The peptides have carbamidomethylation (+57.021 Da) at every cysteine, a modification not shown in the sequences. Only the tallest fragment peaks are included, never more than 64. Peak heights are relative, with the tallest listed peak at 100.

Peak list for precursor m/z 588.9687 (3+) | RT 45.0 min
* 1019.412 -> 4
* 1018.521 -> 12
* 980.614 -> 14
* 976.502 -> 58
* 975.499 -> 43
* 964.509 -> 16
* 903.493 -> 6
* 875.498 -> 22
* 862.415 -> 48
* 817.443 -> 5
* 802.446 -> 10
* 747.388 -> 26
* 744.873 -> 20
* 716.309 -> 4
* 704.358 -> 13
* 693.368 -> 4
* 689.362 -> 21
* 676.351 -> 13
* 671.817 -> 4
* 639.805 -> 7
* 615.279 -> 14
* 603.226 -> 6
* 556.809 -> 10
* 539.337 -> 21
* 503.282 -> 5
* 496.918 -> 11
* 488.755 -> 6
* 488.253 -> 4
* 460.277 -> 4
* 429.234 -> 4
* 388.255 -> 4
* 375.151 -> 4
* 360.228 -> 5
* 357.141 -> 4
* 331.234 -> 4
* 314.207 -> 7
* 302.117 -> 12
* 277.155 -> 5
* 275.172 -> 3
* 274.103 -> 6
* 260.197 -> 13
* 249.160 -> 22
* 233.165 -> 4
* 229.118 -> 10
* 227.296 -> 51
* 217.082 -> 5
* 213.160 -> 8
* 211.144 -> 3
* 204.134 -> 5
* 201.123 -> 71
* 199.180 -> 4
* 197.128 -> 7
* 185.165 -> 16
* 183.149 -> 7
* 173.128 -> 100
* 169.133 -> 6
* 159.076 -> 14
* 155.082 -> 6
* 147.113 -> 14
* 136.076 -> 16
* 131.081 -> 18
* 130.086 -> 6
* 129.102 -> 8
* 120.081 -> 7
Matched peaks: 147.113 y1+ +K | 260.197 y2+ +I | 639.805 y12++ | 744.873 y14++ +PI | 496.918 y14+++ | 277.155 b2+ +LY | 129.102 y1-H2O+ | 130.086 y1-NH3+ | 249.160 a2+ | 136.076 immonium Y
Rank 1: LYPIANGNNQSPVDIK, carrying a sodium ion in place of a proton (+21.982 Da) at an undetermined site (possible)
Precursor neutral mass: 1763.884 Da

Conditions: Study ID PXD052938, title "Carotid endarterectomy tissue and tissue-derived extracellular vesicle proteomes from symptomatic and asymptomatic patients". Organism: Homo sapiens. Cleavage enzyme: trypsin. Measured on Orbitrap Exploris 480 (HCD).